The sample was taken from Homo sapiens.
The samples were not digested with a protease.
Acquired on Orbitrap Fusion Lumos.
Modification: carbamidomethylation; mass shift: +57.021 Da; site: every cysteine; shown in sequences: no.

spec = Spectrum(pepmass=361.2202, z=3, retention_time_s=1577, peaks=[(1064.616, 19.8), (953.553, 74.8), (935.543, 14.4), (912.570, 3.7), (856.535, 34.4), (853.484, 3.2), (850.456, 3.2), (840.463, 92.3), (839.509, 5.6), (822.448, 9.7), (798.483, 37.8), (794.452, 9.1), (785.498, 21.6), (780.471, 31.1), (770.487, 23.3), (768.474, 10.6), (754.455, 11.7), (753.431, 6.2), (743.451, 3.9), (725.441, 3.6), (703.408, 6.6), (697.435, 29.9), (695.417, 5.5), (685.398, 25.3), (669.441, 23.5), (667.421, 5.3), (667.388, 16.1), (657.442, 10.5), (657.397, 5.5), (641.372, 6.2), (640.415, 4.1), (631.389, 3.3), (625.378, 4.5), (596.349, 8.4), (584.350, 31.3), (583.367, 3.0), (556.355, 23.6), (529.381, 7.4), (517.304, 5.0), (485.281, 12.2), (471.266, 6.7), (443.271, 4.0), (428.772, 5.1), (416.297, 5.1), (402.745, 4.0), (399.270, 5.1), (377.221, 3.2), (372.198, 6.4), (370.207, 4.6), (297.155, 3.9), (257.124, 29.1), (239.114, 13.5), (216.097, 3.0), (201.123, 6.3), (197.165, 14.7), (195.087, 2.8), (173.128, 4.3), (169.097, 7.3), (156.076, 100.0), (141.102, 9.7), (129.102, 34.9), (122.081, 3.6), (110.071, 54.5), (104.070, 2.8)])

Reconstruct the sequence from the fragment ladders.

Taking the precursor at m/z 361.2202 with its charge of 3+, we get a neutral mass of 1080.639 Da.

y ladder as read from the C-terminus, with water plus a proton (19.018) as the base:
y1 156.076: +137.058 = H
y2 257.124: +101.048 = T
y3 370.207: +113.083 = L/I
y5 625.378: +255.171 = tentatively R + V, order unknown
y6 753.431: +128.053 = Q
y7 840.463: +87.032 = S
y8 953.553: +113.090 = L/I
Remainder from the last y ion to MH+: 128.09 = K

The steps fix KLSQ[gap 255.171]LTH, where a mass stands for residues that they leave open. L = Leu or Ile.

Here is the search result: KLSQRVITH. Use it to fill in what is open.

RV accounts for the 255.171 gap (calc. 255.170).
The peptide's calculated mass is 1080.640 Da.

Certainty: 0.99
Fragment ions: {"y1": 156.08, "y7": 840.46, "y8": 953.55, "immonium H": 110.07, "y2": 257.12, "y8-H2O": 935.54, "y2-H2O": 239.11, "int(LSQR)": 485.28, "y7-H2O": 822.45, "b5-NH3": 596.35, "int(SQRV)": 471.27, "int(SQR)": 372.20, "int(LS)": 201.12, "y6": 753.43, "b6-NH3": 695.42, "y3": 370.21, "y5": 625.38, "int(LS-CO)": 173.13, "y6^2+": 377.22, "int(SQ)": 216.10}